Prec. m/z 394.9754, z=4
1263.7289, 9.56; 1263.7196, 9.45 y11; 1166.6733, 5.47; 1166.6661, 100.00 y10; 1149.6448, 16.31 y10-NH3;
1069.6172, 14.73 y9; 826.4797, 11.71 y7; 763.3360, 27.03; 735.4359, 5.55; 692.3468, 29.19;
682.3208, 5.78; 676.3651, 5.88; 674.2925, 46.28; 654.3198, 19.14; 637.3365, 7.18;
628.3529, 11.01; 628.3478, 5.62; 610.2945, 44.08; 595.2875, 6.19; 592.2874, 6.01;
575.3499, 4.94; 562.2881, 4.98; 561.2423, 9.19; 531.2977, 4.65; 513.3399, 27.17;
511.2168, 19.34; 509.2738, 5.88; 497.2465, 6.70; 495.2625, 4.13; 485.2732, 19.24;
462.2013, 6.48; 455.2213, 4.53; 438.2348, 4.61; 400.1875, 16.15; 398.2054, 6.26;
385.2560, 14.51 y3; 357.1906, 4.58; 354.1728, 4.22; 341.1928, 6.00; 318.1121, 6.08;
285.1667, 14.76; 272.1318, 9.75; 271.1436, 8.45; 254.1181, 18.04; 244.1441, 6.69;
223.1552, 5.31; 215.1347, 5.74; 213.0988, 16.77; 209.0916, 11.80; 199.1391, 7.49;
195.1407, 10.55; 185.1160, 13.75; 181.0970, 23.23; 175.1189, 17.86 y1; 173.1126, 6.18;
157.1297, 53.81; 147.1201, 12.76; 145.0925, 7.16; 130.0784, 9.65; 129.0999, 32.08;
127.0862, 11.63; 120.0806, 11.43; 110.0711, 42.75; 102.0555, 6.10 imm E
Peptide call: AIEPPSRPTDKPLR
Assignment confidence: 85%
Lower-ranked matches: -
Molecular formula: C69H117N21O21
Calculated mass: 1575.8733 Da
Precursor mass error: -0.5 ppm
Share of listed intensity explained: 21%
Backbone bonds with an ion: 6 of 13
Peptide ends: one end was not made by the enzyme
Order taken from the database: A1-E3, S6-R7, P8-K11, P12-L13

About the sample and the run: Proteolysis: trypsin.